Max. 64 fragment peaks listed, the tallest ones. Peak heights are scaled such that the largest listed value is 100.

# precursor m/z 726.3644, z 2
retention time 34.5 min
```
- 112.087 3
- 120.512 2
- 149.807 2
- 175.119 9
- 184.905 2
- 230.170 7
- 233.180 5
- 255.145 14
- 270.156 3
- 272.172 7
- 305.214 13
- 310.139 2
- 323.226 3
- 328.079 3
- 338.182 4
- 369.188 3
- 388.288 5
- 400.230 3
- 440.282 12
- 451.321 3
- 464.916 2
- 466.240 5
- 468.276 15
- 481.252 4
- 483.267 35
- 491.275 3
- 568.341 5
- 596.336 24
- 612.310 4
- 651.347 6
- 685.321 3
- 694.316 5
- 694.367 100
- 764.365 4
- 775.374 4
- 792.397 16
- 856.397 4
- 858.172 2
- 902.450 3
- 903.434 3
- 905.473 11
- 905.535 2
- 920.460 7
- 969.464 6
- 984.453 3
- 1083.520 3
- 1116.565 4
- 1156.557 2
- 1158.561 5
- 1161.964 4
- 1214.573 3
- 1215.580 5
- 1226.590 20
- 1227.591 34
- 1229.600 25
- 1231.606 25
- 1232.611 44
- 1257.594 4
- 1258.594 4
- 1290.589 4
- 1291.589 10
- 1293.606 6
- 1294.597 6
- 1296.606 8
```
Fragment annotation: 112.087 immonium R-NH3; 175.119 y1; 255.145 y2-NH3; 272.172 y2; 305.214 cleaved tag; 369.188 y3-NH3; 440.282 a1; 466.240 y4-NH3; 468.276 b1; 483.267 y4; 568.341 a2; 596.336 b2; 612.310 y5; 694.367 precursor-CH4SO^2+; 792.397 y7-CH4SO; 856.397 y7; 905.473 b5-CH4SO; 920.460 y8-CH4SO; 969.464 b5; 984.453 y8; 1116.565 b7-CH4SO
Possible identities:
  [+304.2071]-YQPM[+15.9949]EPNPR (prob. 99%)
Mods: a TMTpro tag on the N-terminus and oxidation on M4
Theoretical neutral mass: 1450.7199 Da
Backbone bonds with an ion: 6 of 8
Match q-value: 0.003
Protein match: Myeloperoxidase (MPO, P05164)
Residues: 516-524
Species: Homo sapiens

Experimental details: The sample was sourced from Homo sapiens. Digestion of the proteins employed trypsin. Which instrument and fragmentation? Orbitrap Exploris 480 and HCD.